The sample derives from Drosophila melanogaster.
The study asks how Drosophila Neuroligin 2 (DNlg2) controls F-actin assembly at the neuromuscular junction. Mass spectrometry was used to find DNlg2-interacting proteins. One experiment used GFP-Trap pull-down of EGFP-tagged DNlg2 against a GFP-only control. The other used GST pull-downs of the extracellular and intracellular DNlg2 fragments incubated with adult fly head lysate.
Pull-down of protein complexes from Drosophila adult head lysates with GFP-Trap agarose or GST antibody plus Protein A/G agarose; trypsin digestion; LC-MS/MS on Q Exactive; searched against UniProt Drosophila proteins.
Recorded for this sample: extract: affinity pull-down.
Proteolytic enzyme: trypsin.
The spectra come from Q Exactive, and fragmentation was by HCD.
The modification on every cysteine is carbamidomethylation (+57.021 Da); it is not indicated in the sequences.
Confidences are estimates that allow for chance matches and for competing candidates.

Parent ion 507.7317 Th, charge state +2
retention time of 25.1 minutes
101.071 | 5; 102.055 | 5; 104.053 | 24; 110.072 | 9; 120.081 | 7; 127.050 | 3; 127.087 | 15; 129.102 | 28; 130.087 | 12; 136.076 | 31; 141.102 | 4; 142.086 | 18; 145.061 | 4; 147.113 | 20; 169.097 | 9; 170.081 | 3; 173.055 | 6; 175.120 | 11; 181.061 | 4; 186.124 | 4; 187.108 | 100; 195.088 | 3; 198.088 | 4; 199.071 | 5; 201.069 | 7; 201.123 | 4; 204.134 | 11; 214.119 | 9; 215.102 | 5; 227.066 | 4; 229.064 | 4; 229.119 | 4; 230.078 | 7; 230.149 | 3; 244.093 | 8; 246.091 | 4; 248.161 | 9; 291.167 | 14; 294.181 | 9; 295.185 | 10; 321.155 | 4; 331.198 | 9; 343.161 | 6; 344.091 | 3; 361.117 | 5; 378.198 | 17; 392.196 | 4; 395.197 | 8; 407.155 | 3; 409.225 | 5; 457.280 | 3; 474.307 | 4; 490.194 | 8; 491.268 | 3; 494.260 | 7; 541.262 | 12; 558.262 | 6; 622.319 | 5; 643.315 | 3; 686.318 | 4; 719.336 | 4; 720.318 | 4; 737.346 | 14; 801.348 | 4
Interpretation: MNDIYSSGK
Match confidence: very strong
Modified residues: none
Chemical formula: C42H67N11O16S
Monoisotopic mass: 1013.4488 Da
Bonds covered: 7 of 8
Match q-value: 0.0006
From protein: Protein clueless (clu, A1ZAB5)
Residues: 1333-1341
Organism: Drosophila melanogaster
Precursor neutral mass: 1013.449 Da
Residues whose order the peaks leave open: M1-N2
Ion assignments: [(147.113, "y1"), (204.134, "y2"), (291.167, "y3"), (378.198, "y4"), (541.262, "y5"), (246.091, "b2"), (361.117, "b3"), (129.102, "y1-H2O"), (130.087, "y1-NH3"), (186.124, "y2-H2O"), (187.108, "y2-NH3"), (229.064, "b2-NH3"), (344.091, "b3-NH3"), (127.050, "internal SG-H2O"), (145.061, "internal SG"), (201.123, "internal DI-CO"), (229.119, "internal DI"), (230.078, "internal ND"), (343.161, "internal NDI"), (104.053, "M immonium"), (136.076, "Y immonium")]